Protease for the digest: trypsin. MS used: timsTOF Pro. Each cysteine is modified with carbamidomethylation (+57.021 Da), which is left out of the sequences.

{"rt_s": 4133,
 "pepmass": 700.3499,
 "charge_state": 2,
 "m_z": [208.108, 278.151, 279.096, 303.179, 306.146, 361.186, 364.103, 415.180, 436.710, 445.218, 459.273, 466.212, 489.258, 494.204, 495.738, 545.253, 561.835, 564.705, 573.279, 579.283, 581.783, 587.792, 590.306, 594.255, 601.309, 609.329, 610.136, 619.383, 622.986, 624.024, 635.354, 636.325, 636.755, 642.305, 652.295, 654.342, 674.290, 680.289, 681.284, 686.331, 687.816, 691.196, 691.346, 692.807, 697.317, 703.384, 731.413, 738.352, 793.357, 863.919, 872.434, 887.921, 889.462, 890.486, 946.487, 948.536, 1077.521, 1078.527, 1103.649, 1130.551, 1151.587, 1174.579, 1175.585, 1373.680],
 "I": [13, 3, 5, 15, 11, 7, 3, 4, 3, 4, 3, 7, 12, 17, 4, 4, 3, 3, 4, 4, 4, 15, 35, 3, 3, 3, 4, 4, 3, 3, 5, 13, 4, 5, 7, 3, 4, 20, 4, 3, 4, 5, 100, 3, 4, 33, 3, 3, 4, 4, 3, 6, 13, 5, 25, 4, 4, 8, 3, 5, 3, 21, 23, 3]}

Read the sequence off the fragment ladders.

The precursor appears at m/z 700.3499 with charge 2+; its neutral mass is 1398.685 Da.

The y-ion series, read from the C-terminus, with a start of 19.018 (water plus a proton):
y2 303.179: +284.161 = perhaps Q + R (order unknown)
y3 489.258: +186.079 = W
y4 590.306: +101.048 = T
y5 703.384: +113.078 = L/I
y6 889.462: +186.078 = W
y7 946.487: +57.025 = G
y8 1077.521: +131.034 = M
y9 1174.579: +97.058 = P
Remainder from the last y ion to MH+: 225.11 = perhaps P + Q (order unknown)

From these steps alone: (225.11 Da)PMGWLTW(284.161 Da). Each L may be isoleucine.

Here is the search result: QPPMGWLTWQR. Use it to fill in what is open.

QP accounts for the 225.11 gap (calc. 225.111).
QR accounts for the 284.161 gap (calc. 284.160).
Peptide mass: 1398.687 Da (calculated).

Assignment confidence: 99%
Peak annotations: b_2-H2O 208.108, y_2 303.179, b_3-NH3 306.146, y_3 489.258, b_5-NH3 494.204, y_4-NH3 573.279, y_9-NH3^2 579.283, y_9^2 587.792, y_4 590.306, y_10^2 636.325, b_6-NH3 680.289, internal-PMGWLT 686.331, prec-H2O^2 691.346, b_6 697.317, y_5 703.384, b_7-NH3 793.357, y_6-NH3 872.434, y_6 889.462, y_7 946.487, y_8 1077.521, y_9 1174.579, y_9 iso1 1175.585